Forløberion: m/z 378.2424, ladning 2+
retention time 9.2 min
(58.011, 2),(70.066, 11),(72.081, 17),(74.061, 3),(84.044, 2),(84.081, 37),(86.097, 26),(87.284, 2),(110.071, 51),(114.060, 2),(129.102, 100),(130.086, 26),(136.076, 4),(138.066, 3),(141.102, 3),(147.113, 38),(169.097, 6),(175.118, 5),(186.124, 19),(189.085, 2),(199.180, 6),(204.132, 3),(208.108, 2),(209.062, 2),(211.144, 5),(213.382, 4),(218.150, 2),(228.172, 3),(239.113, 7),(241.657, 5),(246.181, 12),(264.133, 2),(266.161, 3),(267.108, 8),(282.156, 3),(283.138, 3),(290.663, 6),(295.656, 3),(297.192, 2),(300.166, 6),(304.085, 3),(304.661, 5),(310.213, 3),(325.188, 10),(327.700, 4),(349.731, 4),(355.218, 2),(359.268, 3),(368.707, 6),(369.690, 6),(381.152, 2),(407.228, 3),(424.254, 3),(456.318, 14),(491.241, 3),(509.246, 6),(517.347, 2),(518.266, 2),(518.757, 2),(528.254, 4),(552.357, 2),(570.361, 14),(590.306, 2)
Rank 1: GKNPIVK
Confidence: confident, 99%
PTMs: none | Chemical formula: C34H62N10O9 | Calculated mass: 754.4701 Da | Precursor error: +0.2 ppm | Matched intensity: 65% | Measured neutral mass: 754.470 Da | Order not shown by the fragments: none
Labelled peaks:
70.07  immonium P
72.08  immonium V
84.08  immonium K-NH3
86.10  immonium L/I
129.10  y1-H2O
130.09  y1-NH3
147.11  y1
169.10  b2-NH3
186.12  b2
228.17  y2-H2O
246.18  y2
282.16  b3-H2O
283.14  b3-NH3
300.17  b3
310.21  PIV internal
325.19  NPI internal
349.73  y6++
359.27  y3
424.25  NPIV internal
456.32  y4
570.36  y5

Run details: The sample was taken from Maribacter sp. MAR_2009_72. Proteolytic enzyme: trypsin. Instrument and fragmentation method: Q Exactive HF, HCD.